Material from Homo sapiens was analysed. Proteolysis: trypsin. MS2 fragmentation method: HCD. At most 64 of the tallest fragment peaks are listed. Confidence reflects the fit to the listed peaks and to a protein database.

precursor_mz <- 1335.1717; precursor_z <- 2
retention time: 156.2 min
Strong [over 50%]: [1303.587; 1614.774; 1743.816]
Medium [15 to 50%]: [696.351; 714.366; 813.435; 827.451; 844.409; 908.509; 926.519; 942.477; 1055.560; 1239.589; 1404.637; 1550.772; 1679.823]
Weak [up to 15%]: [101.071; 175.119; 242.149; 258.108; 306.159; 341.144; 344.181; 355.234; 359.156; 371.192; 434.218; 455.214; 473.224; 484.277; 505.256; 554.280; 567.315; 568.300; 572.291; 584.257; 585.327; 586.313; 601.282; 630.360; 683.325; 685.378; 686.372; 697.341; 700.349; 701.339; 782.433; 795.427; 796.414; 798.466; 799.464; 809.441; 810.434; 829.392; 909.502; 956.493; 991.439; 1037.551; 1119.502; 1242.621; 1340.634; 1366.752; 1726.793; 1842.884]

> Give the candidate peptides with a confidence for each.
LLQETELVEPLTPSGAM[Oxidation]PNQAQMR
Confidence: 99%

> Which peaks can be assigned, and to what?
imm. Q at 101.071 | y1+ at 175.119 | internal-LQ at 242.149 | internal-QE at 258.108 | y2+ at 306.159 | internal-QET-H2O at 341.144 | internal-TEL at 344.181 | b3+ at 355.234 | internal-QET at 359.156 | internal-LQE at 371.192 | y3+ at 434.218 | internal-ETEL at 473.224 | b4+ at 484.277 | y4+ at 505.256 | b5-H2O+ at 567.315 | b5-NH3+ at 568.300 | b5+ at 585.327 | a6+ at 686.372 | b6-H2O+ at 696.351 | b6-NH3+ at 697.341 | b6+ at 714.366 | b7-H2O+ at 809.441 | b7+ at 827.451 | y7+ at 844.409 | b8-H2O+ at 908.509 | b8+ at 926.519 | y8+ at 991.439 | b9-H2O+ at 1037.551 | b9+ at 1055.560 | y10+ at 1119.502 | y12-CH4SO+ at 1239.589 | y12+ at 1303.587 | y13-CH4SO+ at 1340.634 | b12+ at 1366.752 | y13+ at 1404.637 | y15-CH4SO+ at 1550.772 | y15+ at 1614.774 | y16-CH4SO+ at 1679.823 | y16-NH3+ at 1726.793 | y16+ at 1743.816 | y17+ at 1842.884

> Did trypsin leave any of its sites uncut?
None.

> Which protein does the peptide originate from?
Receptor tyrosine-protein kinase erbB-2 (ERBB2, P04626), residues 690 to 713.